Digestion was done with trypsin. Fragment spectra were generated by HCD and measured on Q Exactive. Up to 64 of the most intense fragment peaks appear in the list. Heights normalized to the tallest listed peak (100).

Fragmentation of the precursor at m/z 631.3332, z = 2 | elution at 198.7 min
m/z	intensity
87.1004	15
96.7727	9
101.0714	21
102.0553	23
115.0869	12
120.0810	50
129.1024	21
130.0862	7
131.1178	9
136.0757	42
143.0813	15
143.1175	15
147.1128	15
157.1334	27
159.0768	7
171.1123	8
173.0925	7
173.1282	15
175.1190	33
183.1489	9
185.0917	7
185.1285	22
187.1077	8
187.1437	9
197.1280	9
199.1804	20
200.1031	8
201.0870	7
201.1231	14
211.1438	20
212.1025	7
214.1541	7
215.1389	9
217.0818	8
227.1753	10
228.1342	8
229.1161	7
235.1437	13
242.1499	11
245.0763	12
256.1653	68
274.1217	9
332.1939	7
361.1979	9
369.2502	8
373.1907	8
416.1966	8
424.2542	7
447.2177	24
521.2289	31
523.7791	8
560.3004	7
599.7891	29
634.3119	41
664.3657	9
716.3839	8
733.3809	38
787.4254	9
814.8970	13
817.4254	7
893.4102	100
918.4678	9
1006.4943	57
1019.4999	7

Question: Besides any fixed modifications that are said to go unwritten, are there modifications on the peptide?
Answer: Yep: carbamidomethylation on C5 and carbamidomethylation on C8.

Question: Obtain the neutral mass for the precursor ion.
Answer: 1260.652 Da, i.e. (m/z − 1.00728) × 2.

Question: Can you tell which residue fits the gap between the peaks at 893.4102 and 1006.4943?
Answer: Difference 113.0841, in line with leucine or isoleucine (L/I) (residue mass 113.0841).

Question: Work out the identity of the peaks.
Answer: 175.1190 -> y1; 361.1979 -> y2; 521.2289 -> y3; 634.3119 -> y4; 733.3809 -> y5; 893.4102 -> y6; 1006.4943 -> y7; 143.0813 -> b2; 256.1653 -> b3; 369.2502 -> b4; 115.0869 -> a2; 157.1334 -> int. AI-28; 185.1285 -> int. AI; 199.1804 -> int. IL-28; 227.1753 -> int. IL; 274.1217 -> int. LC[Carbamidomethyl]; 373.1907 -> int. LC[Carbamidomethyl]V

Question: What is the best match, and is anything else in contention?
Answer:
1. AAILC[Carbamidomethyl]VLC[Carbamidomethyl]WR, 0.99

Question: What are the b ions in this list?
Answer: b2, b3 and b4.

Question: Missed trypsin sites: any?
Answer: No missed sites.